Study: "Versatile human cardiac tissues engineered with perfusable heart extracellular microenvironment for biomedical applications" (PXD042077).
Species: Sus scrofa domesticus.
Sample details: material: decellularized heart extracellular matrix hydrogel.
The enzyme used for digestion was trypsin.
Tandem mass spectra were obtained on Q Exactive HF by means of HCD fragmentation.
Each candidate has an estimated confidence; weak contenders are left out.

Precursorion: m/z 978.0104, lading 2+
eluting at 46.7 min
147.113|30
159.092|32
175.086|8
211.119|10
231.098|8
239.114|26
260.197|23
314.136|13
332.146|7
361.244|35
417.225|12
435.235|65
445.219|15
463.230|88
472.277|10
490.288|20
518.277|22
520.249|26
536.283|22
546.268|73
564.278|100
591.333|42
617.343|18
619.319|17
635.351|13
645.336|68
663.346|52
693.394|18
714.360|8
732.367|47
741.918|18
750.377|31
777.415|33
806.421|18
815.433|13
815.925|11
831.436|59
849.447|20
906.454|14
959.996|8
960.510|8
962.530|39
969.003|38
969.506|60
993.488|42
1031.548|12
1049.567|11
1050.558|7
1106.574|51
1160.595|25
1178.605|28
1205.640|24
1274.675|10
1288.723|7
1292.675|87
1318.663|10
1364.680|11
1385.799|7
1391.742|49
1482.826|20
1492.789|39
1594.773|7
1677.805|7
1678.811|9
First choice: (-17.03)-QITHTVSVLSEWTETLK
Match confidence: 99%
Modifications: cyclisation to pyroglutamate on the N-terminus | Chemical formula: C88H139N21O29 | Mass error: +0.8 ppm | Share of listed intensity explained: 87% | Bonds covered: 14 of 16
Matched peaks: 564.278 -> b5, 463.230 -> b4, 1292.675 -> y11, 546.268 -> b5-H2O, 645.336 -> b6-H2O, 435.235 -> a4, 969.506 -> p-H2O(2+) iso1, 831.436 -> b8-H2O, 663.346 -> b6, 1106.574 -> y9, 1391.742 -> y12, 732.367 -> b7-H2O, 993.488 -> y8, 591.333 -> y5, 962.530 -> b9, 1492.789 -> y13, 969.003 -> p-H2O(2+), 361.244 -> y3, 777.415 -> y6, 159.092 -> immonium W, 750.377 -> b7, 147.113 -> y1, 1178.605 -> b11, 239.114 -> TH internal, 1160.595 -> b11-H2O, 1205.640 -> y10, 260.197 -> y2, 536.283 -> a5, 490.288 -> y4, 849.447 -> b8, 806.421 -> y14-H2O(2+), 445.219 -> b4-H2O, 906.454 -> y7, 314.136 -> TET-H2O internal, 635.351 -> a6, 815.433 -> y14(2+), 1031.548 -> b10-H2O, 1364.680 -> b12, 1049.567 -> b10, 211.119 -> TH-CO internal, 472.277 -> y4-H2O, 1678.811 -> b15-H2O iso1, 231.098 -> TE internal, 1677.805 -> b15-H2O, 1594.773 -> b14, 332.146 -> TET internal